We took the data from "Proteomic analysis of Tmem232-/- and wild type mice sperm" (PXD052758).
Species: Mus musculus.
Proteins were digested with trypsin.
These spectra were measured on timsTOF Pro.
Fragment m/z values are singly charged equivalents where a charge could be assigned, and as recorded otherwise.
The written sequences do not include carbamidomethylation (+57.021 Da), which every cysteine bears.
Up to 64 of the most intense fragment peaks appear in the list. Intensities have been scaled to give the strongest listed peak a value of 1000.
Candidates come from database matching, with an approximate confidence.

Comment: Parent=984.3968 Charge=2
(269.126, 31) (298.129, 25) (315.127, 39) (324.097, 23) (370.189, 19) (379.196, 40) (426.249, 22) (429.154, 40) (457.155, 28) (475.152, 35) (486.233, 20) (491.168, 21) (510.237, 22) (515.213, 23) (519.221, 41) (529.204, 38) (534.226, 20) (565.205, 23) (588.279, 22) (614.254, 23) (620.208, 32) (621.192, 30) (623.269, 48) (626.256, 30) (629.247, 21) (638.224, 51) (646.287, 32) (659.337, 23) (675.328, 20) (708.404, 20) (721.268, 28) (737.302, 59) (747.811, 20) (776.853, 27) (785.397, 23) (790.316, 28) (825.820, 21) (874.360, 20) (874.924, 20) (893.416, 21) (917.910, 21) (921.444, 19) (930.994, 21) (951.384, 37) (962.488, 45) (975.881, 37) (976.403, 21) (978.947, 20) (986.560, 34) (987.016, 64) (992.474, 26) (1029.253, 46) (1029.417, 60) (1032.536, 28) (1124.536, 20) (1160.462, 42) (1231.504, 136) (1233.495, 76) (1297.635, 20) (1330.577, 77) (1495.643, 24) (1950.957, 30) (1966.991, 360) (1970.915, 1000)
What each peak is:
y3 +MTK: 379.196
y5 +DE: 623.269
y8 +NYE: 1029.417
y8^2: 515.213
y9 +M: 1160.462
y10 +A: 1231.504
y11 +V: 1330.577
b3 +ENA: 315.127
b4 +C: 475.152
b5 +Y: 638.224
b6 +V: 737.302
b4-18: 457.155
b5-18: 620.208
b5-17: 621.192
b7-18: 790.316
precursor-17^2: 975.881
Best candidate: ENACYVAMNYEDEMTK
Estimated confidence: 99%
Competing matches: none found
Calculated mass: 1966.7747 Da; Matched intensity: 23%; Cleavages seen: 8 of 15; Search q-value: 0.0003; Source protein: Actin-related protein T3 (Actrt3, Q8BXF8); Organism: Mus musculus; Precursor neutral mass: 1966.779 Da